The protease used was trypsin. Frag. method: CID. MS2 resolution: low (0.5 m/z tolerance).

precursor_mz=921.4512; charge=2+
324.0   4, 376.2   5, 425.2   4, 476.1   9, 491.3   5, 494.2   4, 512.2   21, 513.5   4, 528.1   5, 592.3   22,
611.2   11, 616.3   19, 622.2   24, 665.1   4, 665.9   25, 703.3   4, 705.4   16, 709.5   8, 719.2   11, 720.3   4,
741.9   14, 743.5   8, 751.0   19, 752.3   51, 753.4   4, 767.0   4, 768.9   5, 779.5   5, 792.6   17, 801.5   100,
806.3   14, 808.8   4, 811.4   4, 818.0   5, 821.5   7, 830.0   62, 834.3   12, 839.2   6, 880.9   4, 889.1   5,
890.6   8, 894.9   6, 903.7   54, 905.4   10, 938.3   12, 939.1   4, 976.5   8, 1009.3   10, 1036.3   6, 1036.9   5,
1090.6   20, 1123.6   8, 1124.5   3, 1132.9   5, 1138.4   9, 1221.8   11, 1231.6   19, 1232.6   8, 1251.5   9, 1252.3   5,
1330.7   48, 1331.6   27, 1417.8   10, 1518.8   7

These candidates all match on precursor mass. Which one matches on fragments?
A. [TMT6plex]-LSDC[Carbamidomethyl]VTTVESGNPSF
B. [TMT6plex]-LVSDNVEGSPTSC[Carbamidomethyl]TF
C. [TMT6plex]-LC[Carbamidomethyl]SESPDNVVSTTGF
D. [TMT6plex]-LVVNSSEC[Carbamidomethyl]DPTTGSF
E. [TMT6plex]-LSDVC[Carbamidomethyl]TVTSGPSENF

Select C ([TMT6plex]-LC[Carbamidomethyl]SESPDNVVSTTGF).

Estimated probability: 99%
Peak assignments: 324.0 (y3); 425.2 (y4); 512.2 (y5); 611.2 (y6); 1123.6 (y11); 719.2 (b4); 806.3 (b5); 903.7 (b6); 1231.6 (b9); 1330.7 (b10); 1417.8 (b11); 1518.8 (b12); 494.2 (y5-H2O); 720.3 (b4 iso1); 1124.5 (y11 iso1); 1232.6 (b9 iso1); 1331.6 (b10 iso1)